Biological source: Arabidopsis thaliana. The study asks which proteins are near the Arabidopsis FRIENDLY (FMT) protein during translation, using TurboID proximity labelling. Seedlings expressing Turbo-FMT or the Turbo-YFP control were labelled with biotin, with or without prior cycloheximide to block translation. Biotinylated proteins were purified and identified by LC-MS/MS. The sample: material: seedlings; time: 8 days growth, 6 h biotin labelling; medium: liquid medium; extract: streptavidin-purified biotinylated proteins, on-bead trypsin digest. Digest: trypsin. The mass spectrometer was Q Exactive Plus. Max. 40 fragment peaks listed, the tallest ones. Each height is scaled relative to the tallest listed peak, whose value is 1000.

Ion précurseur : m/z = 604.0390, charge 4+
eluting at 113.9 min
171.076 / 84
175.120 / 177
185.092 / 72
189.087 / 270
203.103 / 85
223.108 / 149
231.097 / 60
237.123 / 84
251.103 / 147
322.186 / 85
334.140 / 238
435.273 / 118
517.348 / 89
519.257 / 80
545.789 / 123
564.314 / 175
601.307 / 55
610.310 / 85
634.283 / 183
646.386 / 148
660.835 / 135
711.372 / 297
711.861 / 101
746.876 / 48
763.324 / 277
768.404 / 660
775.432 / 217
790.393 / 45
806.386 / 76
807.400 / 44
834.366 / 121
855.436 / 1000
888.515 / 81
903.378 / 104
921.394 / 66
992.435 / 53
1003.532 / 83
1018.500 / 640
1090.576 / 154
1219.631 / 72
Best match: KGDFADEASATTESDIEETLKR
ID confidence: very strong
Monoisotopic mass: 2412.1292 Da
Mass error: -1.0 ppm
Share of listed intensity explained: 39%
Backbone bonds with an ion: 15 of 21
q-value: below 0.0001
Neutral mass: 2412.127 Da
Peaks accounted for: 763.32 b7+ | 334.14 internal DFA | 775.43 y6+ | 634.28 b6+ | 175.12 y1+ | 1090.58 y9+ | 646.39 y5+ | 660.84 y11++ | 545.79 y9++ | 834.37 b8+ | 903.38 b9-H2O+ | 517.35 y4+ | 610.31 y10++ | 1003.53 y8+ | 888.52 y7+ | 519.26 b5+ | 1219.63 y10+ | 921.39 b9+ | 601.31 y10-H2O++ | 992.44 b10+ | 746.88 y13++ | 790.39 y14++